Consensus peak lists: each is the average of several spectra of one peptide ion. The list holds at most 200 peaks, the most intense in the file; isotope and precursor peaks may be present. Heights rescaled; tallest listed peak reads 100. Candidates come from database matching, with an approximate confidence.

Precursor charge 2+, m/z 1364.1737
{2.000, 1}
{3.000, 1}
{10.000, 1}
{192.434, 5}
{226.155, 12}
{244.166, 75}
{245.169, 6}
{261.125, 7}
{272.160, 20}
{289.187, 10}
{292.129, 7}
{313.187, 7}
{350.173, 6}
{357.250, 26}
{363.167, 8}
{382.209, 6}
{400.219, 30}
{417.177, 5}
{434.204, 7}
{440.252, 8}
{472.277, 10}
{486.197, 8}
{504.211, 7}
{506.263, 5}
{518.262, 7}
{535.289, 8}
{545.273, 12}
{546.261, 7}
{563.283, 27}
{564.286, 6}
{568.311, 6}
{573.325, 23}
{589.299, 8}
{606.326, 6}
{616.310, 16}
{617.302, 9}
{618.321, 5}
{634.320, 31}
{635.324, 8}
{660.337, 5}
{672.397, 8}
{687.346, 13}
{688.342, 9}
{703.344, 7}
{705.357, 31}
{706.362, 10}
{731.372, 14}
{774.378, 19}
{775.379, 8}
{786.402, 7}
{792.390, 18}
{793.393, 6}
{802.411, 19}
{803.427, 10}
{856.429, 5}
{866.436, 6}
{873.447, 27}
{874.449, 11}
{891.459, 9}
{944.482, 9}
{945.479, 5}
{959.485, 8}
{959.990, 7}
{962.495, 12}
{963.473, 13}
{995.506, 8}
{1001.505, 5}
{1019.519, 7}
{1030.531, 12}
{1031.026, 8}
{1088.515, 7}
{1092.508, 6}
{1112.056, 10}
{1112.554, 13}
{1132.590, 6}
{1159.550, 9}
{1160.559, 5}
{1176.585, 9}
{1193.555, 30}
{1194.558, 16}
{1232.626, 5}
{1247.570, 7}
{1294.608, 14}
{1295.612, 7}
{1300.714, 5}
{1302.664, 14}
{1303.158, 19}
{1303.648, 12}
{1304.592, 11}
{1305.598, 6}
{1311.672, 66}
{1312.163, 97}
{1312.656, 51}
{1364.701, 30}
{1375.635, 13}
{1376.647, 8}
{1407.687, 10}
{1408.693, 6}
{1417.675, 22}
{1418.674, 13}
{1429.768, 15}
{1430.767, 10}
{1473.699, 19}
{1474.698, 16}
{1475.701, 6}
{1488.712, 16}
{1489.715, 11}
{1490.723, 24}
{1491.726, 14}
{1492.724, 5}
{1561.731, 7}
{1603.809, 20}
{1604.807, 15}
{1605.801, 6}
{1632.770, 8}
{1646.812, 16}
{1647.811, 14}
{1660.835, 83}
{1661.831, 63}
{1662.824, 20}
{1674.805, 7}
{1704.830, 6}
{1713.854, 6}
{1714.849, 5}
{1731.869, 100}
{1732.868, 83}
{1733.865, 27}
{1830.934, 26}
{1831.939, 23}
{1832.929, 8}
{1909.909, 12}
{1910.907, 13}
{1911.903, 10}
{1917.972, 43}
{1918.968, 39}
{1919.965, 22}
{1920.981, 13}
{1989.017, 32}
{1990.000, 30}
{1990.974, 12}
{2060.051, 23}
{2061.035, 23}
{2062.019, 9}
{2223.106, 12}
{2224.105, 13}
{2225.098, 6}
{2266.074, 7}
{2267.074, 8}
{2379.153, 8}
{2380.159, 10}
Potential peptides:
1. SALQYAASVAGLM[Carbamidomethyl]ITTEC[Carbamidomethyl]MVTDLPK (prob. 99%)
Formula: C117H195N29O39S3
Source protein: Chaperonin GroEL (groEL, P0A6F5)
Position in protein: 502-526
Protein's organism: Escherichia coli
Peak identities: y2 = 244.166; y3 = 357.250; y4 = 472.277; y5 = 573.325; y6 = 672.397; y7 = 803.427; y8 = 963.473; y9 = 1092.508; y10 = 1193.555; y11 = 1294.608; y12 = 1407.687; b3 = 272.160; b4 = 400.219; b5 = 563.283; b6 = 634.320; b7 = 705.357; b8 = 792.390; b9 = 891.459; b10 = 962.495; b11 = 1019.519; b12 = 1132.590; y2-H2O = 226.155; y7-NH3 = 786.402; y17-H2O++ = 959.485; b4-H2O = 382.209; b5-H2O = 545.273; b5-NH3 = 546.261; b6-H2O = 616.310; b7-H2O = 687.346; b8-H2O = 774.378; b9-H2O = 873.447; b10-H2O = 944.482; b11-H2O = 1001.505; b13-H2O = 1302.664; a5 = 535.289; a6 = 606.326; int(QY) = 292.129; int(ALQ) = 313.187; int(QYA) = 363.167; int(QYAA) = 434.204; y2 isotope = 245.169; b5 isotope = 564.286; b6 isotope = 635.324; b7-H2O isotope = 688.342; b7 isotope = 706.362; b8-H2O isotope = 775.379; b8 isotope = 793.393; b9-H2O isotope = 874.449; b10-H2O isotope = 945.479; y17-H2O++ isotope = 959.990; y10 isotope = 1194.558; y11 isotope = 1295.612; b13-H2O isotope = 1303.648; y12 isotope = 1408.693

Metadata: The sample was obtained from Escherichia coli. Fragmentation was done with HCD.